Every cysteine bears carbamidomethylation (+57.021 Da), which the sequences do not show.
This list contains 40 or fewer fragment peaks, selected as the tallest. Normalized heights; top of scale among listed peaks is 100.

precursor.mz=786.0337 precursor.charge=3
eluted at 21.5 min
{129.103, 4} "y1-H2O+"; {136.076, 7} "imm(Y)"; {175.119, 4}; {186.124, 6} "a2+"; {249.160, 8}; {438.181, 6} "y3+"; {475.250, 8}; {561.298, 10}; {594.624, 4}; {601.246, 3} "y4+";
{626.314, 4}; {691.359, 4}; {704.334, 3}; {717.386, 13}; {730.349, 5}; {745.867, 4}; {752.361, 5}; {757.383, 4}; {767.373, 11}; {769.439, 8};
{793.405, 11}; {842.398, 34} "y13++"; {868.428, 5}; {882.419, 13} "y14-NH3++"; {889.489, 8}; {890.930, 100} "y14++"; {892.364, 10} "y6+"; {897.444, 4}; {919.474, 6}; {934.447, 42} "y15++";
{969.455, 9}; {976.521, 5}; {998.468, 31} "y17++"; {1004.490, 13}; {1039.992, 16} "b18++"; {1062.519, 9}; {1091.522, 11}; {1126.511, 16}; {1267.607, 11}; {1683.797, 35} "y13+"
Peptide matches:
#1 NVM(+15.99)GASPPLVNRPDYQYCMK | 90%
Modified residues: oxidation on M3 | Molecular formula: C101H158N28O31S3 | Theoretical neutral mass: 2355.0810 Da | Precursor error: -0.7 ppm | Bond coverage: 8 of 19 | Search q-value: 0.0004 | Protein match: assimilatory sulfite reductase (ferredoxin) (PPAR00522_LOCUS3157, A0A7S0UMK6) | Residues: 186-205 | Residues the ladder does not order: N1-M3, G4-A5, P8-D14, Y15-Q16, M19-K20

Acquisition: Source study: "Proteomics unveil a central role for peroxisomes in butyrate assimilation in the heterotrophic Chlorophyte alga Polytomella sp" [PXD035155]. The sample originates from Polytomella sp. SAG 198.80. Recorded for this sample: strain: SAG 198.80; material: cells; medium: HAP medium with acetate (1 gC/L); time: exponential growth phase. The digestion used trypsin. Instrument = Q Exactive HF.